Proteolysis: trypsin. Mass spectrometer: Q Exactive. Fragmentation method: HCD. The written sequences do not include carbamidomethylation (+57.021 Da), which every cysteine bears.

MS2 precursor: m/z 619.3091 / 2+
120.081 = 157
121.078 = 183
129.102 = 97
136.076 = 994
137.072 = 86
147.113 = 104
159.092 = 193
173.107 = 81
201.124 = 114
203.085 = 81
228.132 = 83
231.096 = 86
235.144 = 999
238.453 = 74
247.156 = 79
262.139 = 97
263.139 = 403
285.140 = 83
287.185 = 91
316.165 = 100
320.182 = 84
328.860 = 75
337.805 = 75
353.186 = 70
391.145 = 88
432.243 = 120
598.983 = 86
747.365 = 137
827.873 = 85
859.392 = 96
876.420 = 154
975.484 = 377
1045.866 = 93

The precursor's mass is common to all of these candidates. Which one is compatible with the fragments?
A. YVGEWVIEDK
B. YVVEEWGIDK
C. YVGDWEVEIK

It is B, YVVEEWGIDK. b and y ions matched to peaks: 4 for A, 7 for B and 3 for C.

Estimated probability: 99%
Marked peaks: 129.102 y1-H2O | 136.076 imm(Y) | 147.113 y1 | 159.092 imm(W) | 235.144 a2 | 262.139 y2 | 263.139 b2 | 432.243 y4 | 747.365 y6 | 859.392 y7-NH3 | 876.420 y7 | 975.484 y8